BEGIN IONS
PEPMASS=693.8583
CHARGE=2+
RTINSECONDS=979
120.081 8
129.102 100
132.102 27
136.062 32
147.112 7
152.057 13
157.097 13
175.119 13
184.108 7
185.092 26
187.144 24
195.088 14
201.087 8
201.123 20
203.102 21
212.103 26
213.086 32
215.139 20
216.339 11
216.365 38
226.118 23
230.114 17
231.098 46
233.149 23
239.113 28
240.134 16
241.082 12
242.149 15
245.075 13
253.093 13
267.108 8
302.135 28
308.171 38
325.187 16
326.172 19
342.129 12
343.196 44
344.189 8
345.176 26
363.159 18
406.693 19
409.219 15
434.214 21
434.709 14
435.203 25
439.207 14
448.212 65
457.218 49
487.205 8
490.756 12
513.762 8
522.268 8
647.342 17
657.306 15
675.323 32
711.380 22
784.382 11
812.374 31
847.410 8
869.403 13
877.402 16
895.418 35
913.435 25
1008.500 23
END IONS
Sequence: LGHTHEHTIQTL
Posterior probability: 99%
Chemical formula: C60H95N19O19 | Backbone bonds with an ion: 8 of 11 | Neutral mass: 1385.702 Da
Fragment ions: y1 132.10 | y2 233.15 | b3 308.17 | b4 409.22 | b6 675.32 | b7 812.37 | b7++ 406.69 | b8 913.44 | b8++ 457.22 | b9++ 513.76 | y2-H2O 215.14 | y3-H2O 343.20 | b6-H2O 657.31 | b8-H2O 895.42 | b8-H2O++ 448.21 | b9-H2O 1008.50 | a7 784.38

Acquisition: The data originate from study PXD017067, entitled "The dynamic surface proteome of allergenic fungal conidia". Recorded for this sample: organism: Alternaria alternata; material: resting conidia. The peptides come from proteins digested with trypsin. MS/MS acquired on Q Exactive.